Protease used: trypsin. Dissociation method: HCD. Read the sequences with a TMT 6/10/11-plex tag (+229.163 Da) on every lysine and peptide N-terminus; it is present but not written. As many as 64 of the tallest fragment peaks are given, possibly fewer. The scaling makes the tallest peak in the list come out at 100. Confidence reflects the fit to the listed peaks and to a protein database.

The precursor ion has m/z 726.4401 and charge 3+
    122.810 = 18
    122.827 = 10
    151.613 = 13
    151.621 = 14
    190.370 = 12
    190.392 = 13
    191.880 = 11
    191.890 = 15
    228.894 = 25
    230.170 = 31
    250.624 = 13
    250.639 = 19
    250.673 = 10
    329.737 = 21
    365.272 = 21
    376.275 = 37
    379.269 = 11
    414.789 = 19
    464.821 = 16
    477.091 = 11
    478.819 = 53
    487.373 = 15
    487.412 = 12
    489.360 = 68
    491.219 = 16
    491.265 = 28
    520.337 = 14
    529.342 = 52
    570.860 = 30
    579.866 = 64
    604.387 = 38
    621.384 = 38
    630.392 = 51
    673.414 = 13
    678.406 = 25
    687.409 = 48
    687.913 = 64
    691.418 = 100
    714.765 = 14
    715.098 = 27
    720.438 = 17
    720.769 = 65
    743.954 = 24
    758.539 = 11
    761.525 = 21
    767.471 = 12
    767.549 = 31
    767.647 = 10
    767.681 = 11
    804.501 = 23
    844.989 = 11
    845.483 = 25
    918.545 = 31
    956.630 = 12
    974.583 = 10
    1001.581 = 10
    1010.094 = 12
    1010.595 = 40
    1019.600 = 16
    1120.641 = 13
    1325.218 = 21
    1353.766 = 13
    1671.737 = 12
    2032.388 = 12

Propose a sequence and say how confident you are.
{"KAVAQTTTNLSDLK": "99%"}

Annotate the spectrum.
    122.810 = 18 ?
    122.827 = 10 ?
    151.613 = 13 ?
    151.621 = 14 ?
    190.370 = 12 ?
    190.392 = 13 ?
    191.880 = 11 ?
    191.890 = 15 ?
    228.894 = 25 ?
    230.170 = 31 tag ion
    250.624 = 13 ?
    250.639 = 19 ?
    250.673 = 10 ?
    329.737 = 21 b2(2+)
    365.272 = 21 ?
    376.275 = 37 y1
    379.269 = 11 b3(2+)
    414.789 = 19 b4(2+)
    464.821 = 16 ?
    477.091 = 11 ?
    478.819 = 53 b5(2+)
    487.373 = 15 ?
    487.412 = 12 ?
    489.360 = 68 y2
    491.219 = 16 ?
    491.265 = 28 ?
    520.337 = 14 b6-18(2+)
    529.342 = 52 b6(2+)
    570.860 = 30 b7-18(2+)
    579.866 = 64 b7(2+)
    604.387 = 38 y3
    621.384 = 38 b8-18(2+)
    630.392 = 51 b8(2+)
    673.414 = 13 y4-18
    678.406 = 25 b9-18(2+)
    687.409 = 48 b9(2+)
    687.913 = 64 b9(2+) 13C
    691.418 = 100 y4
    714.765 = 14 ?
    715.098 = 27 ?
    720.438 = 17 precursor-18(3+)
    720.769 = 65 precursor-17(3+)
    743.954 = 24 b10(2+)
    758.539 = 11 ?
    761.525 = 21 ?
    767.471 = 12 ?
    767.549 = 31 ?
    767.647 = 10 ?
    767.681 = 11 ?
    804.501 = 23 y5
    844.989 = 11 b12(2+)
    845.483 = 25 ?
    918.545 = 31 y6
    956.630 = 12 b5
    974.583 = 10 ?
    1001.581 = 10 y7-18
    1010.094 = 12 ?
    1010.595 = 40 ?
    1019.600 = 16 y7
    1120.641 = 13 y8
    1325.218 = 21 ?
    1353.766 = 13 ?
    1671.737 = 12 ?
    2032.388 = 12 ?

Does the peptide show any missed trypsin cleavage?
No cut occurred after K1, so the count is 1.

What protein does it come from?
Lipoprotein (BWR10_13710, A0AAC9LZW1), residues 107 to 120; it is shared, with other genes numbering 4.

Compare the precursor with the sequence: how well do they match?
A theoretical m/z of 726.4418 puts the error at -2.3 ppm.

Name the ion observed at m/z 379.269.
The ion b3(2+) accounts for m/z 379.269: the first 3 residues (KAV), charge 2+.